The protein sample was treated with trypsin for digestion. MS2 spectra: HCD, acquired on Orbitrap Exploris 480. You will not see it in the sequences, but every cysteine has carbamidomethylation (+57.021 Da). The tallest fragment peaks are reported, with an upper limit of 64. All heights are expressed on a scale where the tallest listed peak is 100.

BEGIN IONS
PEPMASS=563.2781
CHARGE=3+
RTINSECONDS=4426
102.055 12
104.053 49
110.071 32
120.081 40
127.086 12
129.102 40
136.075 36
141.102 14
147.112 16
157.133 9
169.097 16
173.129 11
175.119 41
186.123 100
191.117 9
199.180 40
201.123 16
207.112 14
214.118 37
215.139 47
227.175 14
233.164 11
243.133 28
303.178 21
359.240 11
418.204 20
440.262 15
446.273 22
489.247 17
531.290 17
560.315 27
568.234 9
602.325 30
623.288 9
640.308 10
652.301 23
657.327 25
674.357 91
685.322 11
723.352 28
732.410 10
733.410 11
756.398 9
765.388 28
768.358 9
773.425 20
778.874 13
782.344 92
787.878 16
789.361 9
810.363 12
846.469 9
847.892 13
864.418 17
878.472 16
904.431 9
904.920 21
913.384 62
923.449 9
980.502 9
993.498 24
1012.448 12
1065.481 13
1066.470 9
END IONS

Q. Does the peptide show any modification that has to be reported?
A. No, none to report.

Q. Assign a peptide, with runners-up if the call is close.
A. LETVDHDIYALQDR [0.99]

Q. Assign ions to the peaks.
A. y1+ 175.12 | y3+ 418.20 | y4+ 531.29 | y5+ 602.33 | y6+ 765.39 | y7+ 878.47 | y8+ 993.50 | y10++ 623.29 | y12++ 723.35 | y13++ 787.88 | b2+ 243.13 | b7+ 810.36 | b8+ 923.45 | y13-H2O++ 778.87 | a2+ 215.14 | imm E 102.06 | imm H 110.07 | imm Y 136.08
Another precursor seems to contribute: YREFADMVNNSALR (3+, m/z 562.60): y3+ 359.24 | y4+ 446.27 | y5+ 560.32 | y6+ 674.36 | y7+ 773.43 | b6+ 782.34 | b7+ 913.38 | b8+ 1012.45